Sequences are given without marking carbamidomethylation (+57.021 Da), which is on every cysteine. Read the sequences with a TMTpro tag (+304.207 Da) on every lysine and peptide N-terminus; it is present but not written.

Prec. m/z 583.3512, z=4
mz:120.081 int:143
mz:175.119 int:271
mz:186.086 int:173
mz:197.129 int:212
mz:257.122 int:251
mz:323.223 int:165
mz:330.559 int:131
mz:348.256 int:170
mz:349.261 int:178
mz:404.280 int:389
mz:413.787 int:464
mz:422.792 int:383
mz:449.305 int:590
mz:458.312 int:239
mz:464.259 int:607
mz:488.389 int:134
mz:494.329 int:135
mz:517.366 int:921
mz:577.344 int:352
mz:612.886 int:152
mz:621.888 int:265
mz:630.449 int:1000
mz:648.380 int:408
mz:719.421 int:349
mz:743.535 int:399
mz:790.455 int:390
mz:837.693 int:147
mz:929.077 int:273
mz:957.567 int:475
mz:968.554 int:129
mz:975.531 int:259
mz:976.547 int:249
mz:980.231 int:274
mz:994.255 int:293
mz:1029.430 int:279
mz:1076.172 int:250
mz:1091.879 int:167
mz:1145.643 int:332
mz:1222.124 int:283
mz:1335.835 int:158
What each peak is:
175.12 → y1 +R
464.26 → y4 +AFA
577.34 → y5 +L
648.38 → y6 +A
719.42 → y7 +A
790.46 → y8 +A
975.53 → y10 +GQ
1145.64 → y12 +GI
404.28 → b1 +V
517.37 → b2 +I
630.45 → b3 +I
743.54 → b4 +L
186.09 → internal QG
257.12 → internal AQG
120.08 → imm(F)
Candidate sequences:
* VIILTAAAQGIGQAAALAFAR - 99%
Mods: only the fixed ones
Elemental formula: C100[13C]7H181N27[15N]2O28
Calculated mass: 2329.3806 Da
Error: -2.1 ppm
Intensity explained: 50%
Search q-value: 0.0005
From protein: Dehydrogenase/reductase SDR family member 6 (BDH2, Q9BUT1)
Position in protein: 8-28
Taxon: Homo sapiens
Order not fixed by the main ion series: T5-Q9, G10-I11, G12-Q13, A18-A20

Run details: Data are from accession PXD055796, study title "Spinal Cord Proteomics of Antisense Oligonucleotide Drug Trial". The specimen is from Homo sapiens. Sample details: run type: fraction series; material: spinal cord tissue; extract: high-pH reversed-phase peptide fraction; fraction: 86. Proteolysis was carried out with trypsin. Fragmentation by HCD; spectra measured on Orbitrap Astral.